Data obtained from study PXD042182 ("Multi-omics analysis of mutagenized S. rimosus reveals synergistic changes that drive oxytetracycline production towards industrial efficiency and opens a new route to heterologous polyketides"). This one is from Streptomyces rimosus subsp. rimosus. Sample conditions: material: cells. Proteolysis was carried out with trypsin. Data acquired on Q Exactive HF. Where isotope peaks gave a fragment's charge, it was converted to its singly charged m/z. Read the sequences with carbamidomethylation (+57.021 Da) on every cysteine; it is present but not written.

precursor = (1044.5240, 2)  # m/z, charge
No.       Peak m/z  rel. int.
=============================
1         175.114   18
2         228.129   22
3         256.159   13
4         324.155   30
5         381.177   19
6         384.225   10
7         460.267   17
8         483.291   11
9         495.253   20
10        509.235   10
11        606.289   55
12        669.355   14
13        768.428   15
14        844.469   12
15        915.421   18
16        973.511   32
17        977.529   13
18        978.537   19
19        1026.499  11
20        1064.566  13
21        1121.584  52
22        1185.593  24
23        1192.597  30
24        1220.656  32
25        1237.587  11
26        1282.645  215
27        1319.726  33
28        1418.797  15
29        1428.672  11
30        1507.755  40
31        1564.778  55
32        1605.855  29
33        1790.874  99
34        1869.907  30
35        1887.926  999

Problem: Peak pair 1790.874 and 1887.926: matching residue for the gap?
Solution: The difference is 97.052, which corresponds to proline (P), residue mass 97.053.

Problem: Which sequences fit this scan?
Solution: VTPPEGPQPPDEALAEWVR [99%]

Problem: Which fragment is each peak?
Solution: 1887.926: y17, 1282.645: y11, 1790.874: y16, 1564.778: y14, 606.289: int(PPEGPQ), 1507.755: y13, 973.511: y8, 1869.907: y17-18, 324.155: int(PPE), 1185.593: y10, 381.177: int(PPEG), 460.267: y3, 844.469: y7, 509.235: int(PEGPQ)

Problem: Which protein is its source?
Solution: Maleylpyruvate isomerase family mycothiol-dependent enzyme (SRIMR7_34890, A0ABY3ZAZ9), residues 64 to 82.

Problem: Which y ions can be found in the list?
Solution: y3, y7, y8, y10, y11, y13, y14, y16 and y17.

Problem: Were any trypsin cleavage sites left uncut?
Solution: It has none.